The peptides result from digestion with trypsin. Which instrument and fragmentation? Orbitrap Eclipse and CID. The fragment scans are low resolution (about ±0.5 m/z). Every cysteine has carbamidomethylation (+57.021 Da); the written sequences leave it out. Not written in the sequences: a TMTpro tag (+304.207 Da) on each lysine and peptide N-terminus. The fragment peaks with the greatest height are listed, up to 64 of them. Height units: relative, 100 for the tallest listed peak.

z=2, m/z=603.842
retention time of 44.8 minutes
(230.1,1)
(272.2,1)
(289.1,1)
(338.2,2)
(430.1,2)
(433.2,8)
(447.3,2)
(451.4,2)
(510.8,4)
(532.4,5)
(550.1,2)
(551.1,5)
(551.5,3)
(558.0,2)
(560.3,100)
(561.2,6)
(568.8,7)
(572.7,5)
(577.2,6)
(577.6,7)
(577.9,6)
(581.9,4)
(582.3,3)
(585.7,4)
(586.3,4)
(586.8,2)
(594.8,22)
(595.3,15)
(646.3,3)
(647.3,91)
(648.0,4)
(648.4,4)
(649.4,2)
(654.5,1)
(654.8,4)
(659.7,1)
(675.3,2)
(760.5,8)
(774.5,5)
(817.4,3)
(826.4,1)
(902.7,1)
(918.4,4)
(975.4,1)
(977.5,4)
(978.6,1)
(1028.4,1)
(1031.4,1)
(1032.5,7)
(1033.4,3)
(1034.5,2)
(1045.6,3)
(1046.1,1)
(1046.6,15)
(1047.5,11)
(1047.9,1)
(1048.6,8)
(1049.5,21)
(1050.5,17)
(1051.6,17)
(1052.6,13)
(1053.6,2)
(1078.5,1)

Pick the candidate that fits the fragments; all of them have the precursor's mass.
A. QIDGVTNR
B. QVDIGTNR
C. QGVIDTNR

The answer is B, QVDIGTNR.

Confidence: 99%
Ions assigned: 447.3 = y4, 560.3 = y5, 774.5 = y7, 433.2 = b1, 532.4 = b2, 647.3 = b3, 760.5 = b4, 817.4 = b5, 918.4 = b6, 1032.5 = b7, 430.1 = y4-17, 594.8 = parent-18^2, 561.2 = y5 iso1, 1033.4 = b7 iso1